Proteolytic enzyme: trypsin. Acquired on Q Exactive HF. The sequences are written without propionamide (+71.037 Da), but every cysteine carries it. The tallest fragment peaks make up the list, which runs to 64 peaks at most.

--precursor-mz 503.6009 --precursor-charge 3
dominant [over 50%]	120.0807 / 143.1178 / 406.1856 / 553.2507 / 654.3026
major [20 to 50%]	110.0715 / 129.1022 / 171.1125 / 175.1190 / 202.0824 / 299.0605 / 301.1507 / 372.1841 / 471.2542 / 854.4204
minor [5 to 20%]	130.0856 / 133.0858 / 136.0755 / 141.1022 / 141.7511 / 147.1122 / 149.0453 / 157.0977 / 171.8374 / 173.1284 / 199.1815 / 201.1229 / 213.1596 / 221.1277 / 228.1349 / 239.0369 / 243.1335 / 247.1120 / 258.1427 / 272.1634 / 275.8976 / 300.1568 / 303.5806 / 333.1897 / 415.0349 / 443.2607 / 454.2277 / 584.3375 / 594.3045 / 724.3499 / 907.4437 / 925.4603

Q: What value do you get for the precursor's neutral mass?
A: Result 1507.781 Da; calc: (m/z − 1.00728) × 3.

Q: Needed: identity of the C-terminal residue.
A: Arginine (R).

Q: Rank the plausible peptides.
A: AVSNVIASLTFGCR
How sure: near certain, 99%

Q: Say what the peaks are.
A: 120.0807 = F immonium | 143.1178 = a2 | 171.1125 = b2 | 173.1284 = internal SL-CO | 175.1190 = y1 | 201.1229 = internal SL | 202.0824 = internal SN | 213.1596 = internal VI | 258.1427 = b3 | 301.1507 = internal VSN | 372.1841 = b4 | 406.1856 = y3 | 443.2607 = a5 | 454.2277 = b5-NH3 | 471.2542 = b5 | 553.2507 = y4 | 584.3375 = b6 | 654.3026 = y5 | 854.4204 = y7 | 907.4437 = y8-H2O | 925.4603 = y8

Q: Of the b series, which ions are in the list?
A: b2, b3, b4, b5 and b6.